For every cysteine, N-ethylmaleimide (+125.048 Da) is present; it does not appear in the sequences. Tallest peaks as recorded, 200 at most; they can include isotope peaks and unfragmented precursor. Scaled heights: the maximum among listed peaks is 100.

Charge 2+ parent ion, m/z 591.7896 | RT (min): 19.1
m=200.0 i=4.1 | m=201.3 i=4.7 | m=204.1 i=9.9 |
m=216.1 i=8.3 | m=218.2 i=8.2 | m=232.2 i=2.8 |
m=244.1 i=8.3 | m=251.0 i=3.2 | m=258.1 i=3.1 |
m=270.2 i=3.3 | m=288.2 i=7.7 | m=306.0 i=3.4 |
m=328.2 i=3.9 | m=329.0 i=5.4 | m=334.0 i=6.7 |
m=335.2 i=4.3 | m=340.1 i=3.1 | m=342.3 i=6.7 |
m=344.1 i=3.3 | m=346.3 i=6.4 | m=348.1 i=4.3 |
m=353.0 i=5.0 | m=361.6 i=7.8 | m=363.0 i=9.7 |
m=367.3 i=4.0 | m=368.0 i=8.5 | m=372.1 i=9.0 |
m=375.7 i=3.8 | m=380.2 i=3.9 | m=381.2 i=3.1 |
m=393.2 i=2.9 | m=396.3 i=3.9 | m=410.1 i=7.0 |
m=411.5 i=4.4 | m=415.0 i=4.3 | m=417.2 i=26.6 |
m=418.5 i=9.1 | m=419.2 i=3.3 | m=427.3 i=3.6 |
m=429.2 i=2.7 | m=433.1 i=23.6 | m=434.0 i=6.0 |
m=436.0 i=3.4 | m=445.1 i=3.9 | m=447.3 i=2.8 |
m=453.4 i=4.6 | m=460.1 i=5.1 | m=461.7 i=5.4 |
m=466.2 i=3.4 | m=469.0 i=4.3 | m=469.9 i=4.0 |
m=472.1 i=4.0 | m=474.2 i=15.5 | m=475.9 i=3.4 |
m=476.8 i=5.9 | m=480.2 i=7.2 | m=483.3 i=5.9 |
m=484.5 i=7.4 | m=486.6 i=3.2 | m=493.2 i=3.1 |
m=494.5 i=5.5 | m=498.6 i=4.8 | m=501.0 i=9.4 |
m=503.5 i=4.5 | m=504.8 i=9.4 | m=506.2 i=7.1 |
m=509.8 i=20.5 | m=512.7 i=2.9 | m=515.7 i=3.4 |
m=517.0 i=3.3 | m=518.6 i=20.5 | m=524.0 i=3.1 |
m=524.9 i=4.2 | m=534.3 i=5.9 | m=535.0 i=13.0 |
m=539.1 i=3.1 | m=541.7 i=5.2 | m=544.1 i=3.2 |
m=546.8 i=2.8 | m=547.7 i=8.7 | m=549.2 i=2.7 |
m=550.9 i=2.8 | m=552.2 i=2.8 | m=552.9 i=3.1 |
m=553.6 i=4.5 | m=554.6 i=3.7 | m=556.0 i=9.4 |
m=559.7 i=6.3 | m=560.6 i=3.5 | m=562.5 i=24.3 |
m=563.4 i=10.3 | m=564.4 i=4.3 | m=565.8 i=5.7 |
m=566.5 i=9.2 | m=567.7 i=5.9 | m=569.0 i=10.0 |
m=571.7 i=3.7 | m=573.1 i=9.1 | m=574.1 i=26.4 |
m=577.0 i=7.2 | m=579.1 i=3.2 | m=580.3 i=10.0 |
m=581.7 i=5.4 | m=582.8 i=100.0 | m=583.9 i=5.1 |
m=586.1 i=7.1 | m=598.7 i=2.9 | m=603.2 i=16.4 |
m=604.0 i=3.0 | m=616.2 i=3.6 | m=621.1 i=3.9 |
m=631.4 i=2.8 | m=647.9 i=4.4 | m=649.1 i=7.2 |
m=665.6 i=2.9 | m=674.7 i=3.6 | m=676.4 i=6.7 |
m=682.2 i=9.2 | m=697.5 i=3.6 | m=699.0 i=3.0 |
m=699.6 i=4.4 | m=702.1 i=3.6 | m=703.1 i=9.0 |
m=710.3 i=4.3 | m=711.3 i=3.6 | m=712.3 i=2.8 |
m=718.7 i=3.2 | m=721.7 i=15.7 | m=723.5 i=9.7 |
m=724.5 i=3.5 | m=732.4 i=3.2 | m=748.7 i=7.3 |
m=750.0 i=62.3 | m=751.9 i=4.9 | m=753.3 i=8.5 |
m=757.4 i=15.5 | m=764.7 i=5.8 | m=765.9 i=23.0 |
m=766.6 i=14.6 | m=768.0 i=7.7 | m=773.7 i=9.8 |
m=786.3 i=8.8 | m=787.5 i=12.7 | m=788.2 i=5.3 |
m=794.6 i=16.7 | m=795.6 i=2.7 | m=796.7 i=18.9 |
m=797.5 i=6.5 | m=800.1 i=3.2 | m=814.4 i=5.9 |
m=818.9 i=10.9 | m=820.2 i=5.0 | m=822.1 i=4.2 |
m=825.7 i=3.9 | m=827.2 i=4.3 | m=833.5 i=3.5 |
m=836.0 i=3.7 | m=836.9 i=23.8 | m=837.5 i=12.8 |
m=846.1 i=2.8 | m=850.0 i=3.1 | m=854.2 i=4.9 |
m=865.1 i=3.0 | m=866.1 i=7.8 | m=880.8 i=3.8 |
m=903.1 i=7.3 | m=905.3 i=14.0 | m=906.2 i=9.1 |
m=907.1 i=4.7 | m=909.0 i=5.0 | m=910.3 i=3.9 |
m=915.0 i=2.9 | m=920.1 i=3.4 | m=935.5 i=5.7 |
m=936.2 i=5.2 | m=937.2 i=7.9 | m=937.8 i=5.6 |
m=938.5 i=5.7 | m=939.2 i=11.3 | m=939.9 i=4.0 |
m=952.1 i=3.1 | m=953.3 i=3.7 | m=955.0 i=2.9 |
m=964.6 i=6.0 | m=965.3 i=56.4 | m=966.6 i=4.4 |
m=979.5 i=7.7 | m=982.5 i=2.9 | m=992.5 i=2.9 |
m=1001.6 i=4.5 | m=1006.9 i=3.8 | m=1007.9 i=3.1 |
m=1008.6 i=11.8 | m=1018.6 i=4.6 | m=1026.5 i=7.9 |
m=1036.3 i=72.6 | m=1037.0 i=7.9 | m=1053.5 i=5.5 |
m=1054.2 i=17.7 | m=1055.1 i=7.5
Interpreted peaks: 218.2 -> y2; 417.2 -> b3; 433.1 -> y4; 434.0 -> y4 iso1; 580.3 -> y5; 582.8 -> parent-18(2+); 603.2 -> b4; 604.0 -> b4 iso1; 750.0 -> b5; 965.3 -> b7; 1036.3 -> b8
Interpretation: RMEWFSQAK [99%]
Modified residues: none | Bonds covered: 5 of 8 | Measured neutral mass: 1181.565 Da

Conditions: Proteins were cut into peptides with trypsin. Fragmentation: CID; instrument: Orbitrap Fusion Lumos. Fragments were measured at unit resolution, so match them within 0.5 m/z.